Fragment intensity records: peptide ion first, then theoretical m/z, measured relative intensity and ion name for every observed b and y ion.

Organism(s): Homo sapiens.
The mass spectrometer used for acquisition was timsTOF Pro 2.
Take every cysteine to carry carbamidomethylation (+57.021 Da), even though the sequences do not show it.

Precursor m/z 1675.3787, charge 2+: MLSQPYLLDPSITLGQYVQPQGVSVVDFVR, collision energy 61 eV
421.256/46 "y3+",
536.283/74 "y4+",
557.275/69 "b5+",
635.351/24 "y5+",
720.339/71 "b6+",
821.452/37 "y7+",
833.423/68 "b7+",
920.520/38 "y8+",
946.507/49 "b8+",
977.541/66 "y9+",
1061.534/100 "b9+",
1105.600/64 "y10+",
1202.653/55 "y11+",
1330.711/49 "y12+",
1358.702/16 "b12+",
1572.834/32 "b14+",
1592.843/23 "y14+"

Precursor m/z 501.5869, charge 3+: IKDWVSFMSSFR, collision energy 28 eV
357.213/43 "b3+",
409.219/72 "y3+",
431.200/28 "y7++",
496.251/28 "y4+",
543.293/22 "b4+",
547.771/5 "b9++",
627.292/100 "y5+",
631.287/20 "y10++",
642.361/53 "b5+",
729.393/30 "b6+",
774.360/49 "y6+",
861.392/45 "y7+",
876.461/30 "b7+",
960.461/6 "y8+",
1007.502/37 "b8+"

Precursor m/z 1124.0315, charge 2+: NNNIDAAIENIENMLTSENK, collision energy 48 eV
229.093/72 "b2+",
261.156/44 "y2+",
343.136/65 "b3+",
456.220/79 "b4+",
477.230/56 "y4+",
571.247/100 "b5+",
578.278/36 "y5+",
642.284/37 "b6+",
691.362/62 "y6+",
713.321/53 "b7+",
822.403/22 "y7+",
826.405/49 "b8+",
936.445/62 "y8+",
955.448/27 "b9+",
1065.488/39 "y9+",
1069.491/33 "b10+",
1178.572/53 "y10+",
1182.575/51 "b11+",
1292.615/28 "y11+",
1421.658/43 "y12+",
1425.660/34 "b13+",
1534.742/38 "y13+",
1556.701/58 "b14+",
1605.779/30 "y14+"

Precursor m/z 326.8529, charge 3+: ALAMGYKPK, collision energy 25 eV
244.166/48 "y2+",
256.166/53 "b3+",
268.166/50 "y4++",
362.197/78 "y6++",
372.261/39 "y3+",
535.324/35 "y4+",
592.345/100 "y5+",
723.386/53 "y6+",
794.423/32 "y7+"

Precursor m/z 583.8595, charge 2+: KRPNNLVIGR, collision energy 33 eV
382.256/9 "b3+",
444.293/100 "y4+",
496.299/42 "b4+",
610.342/86 "b5+",
822.494/57 "b7+",
882.516/79 "y8+"

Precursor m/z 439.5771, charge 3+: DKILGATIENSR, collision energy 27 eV
309.664/65 "y5++",
350.205/86 "b7++",
357.213/61 "b3+",
376.194/53 "y3+",
505.237/100 "y4+",
527.319/57 "b5+",
598.356/44 "b6+",
618.321/39 "y5+",
699.404/24 "b7+",
719.368/52 "y6+"